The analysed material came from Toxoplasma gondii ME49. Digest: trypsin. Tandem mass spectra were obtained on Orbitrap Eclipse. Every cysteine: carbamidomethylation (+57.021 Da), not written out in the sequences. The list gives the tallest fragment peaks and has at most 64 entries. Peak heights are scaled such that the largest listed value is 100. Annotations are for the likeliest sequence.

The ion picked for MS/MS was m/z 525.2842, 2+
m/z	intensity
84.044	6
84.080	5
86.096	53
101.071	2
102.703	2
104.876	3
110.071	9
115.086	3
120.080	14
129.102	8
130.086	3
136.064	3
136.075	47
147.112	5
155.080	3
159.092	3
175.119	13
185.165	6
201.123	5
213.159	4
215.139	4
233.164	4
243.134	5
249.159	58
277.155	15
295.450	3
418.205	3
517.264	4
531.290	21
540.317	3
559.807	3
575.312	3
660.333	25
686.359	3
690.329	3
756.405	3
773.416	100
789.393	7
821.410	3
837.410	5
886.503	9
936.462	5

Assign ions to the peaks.
y6 (773.416) | a2 (249.159) | immonium L/I (86.096) | immonium Y (136.075) | y5 (660.333) | y4 (531.290) | b2 (277.155) | y1 (175.119) | y7 (886.503) | immonium E-18 (84.044) | int LE (243.134) | int LE-28 (215.139) | y3 (418.205) | immonium Q (101.071)

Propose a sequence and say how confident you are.
1) YILELQDR [0.99]

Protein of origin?
Vacuolar protein sorting-associated protein 35 (TGME49_242660, A0A125YH52), residues 325 to 332.